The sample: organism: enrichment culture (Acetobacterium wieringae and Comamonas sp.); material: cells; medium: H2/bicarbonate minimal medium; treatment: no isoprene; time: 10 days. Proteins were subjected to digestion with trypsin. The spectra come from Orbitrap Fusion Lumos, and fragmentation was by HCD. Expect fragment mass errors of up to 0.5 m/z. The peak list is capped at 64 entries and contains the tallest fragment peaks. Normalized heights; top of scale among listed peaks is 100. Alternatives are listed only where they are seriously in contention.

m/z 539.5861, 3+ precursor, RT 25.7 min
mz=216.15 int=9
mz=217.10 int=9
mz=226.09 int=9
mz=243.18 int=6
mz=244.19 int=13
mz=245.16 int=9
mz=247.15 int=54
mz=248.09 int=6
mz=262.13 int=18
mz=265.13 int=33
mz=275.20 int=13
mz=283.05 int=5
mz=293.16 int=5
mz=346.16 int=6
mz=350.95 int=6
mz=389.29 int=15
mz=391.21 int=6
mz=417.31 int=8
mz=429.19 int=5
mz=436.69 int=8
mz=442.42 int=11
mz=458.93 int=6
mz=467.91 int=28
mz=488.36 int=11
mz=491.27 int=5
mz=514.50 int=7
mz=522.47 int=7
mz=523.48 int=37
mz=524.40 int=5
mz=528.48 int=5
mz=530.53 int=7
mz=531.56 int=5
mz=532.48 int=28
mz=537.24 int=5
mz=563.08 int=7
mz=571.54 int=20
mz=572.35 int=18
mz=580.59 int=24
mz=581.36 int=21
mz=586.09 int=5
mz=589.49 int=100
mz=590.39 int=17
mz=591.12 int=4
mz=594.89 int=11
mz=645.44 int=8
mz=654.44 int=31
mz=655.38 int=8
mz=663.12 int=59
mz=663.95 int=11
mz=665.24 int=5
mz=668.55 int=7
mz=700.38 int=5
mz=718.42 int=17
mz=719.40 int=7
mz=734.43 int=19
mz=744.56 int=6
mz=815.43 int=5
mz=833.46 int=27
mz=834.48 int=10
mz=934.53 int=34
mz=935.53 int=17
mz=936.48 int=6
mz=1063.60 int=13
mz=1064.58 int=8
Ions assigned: 275.20 (y(2) +KK), 389.29 (y(3) +N), 488.36 (y(4) +V), 718.42 (y(6) +ET), 833.46 (y(7) +D), 417.31 (y(7)²⁺), 934.53 (y(8) +T), 467.91 (y(8)²⁺), 1063.60 (y(9) +E), 532.48 (y(9)²⁺), 663.12 (y(11)²⁺ +FN), 442.42 (y(11)³⁺), 744.56 (y(12)²⁺ +Y), 293.16 (b(2) +EY), 700.38 (y(6)-H2O), 815.43 (y(7)-H2O), 523.48 (y(9)-H2O²⁺), 537.24 (b(4)-NH3), 665.24 (b(5)-H2O), 265.13 (a(2)), 589.49 (y(5) or y(10)²⁺), 719.40 (y(6) 13C), 834.48 (y(7) 13C), 935.53 (y(8) 13C), 1064.58 (y(9) 13C)
Peptide candidates:
#1 EYFNETDETVNKK [0.99]
Intensity explained: 54% | Neutral mass: 1615.736 Da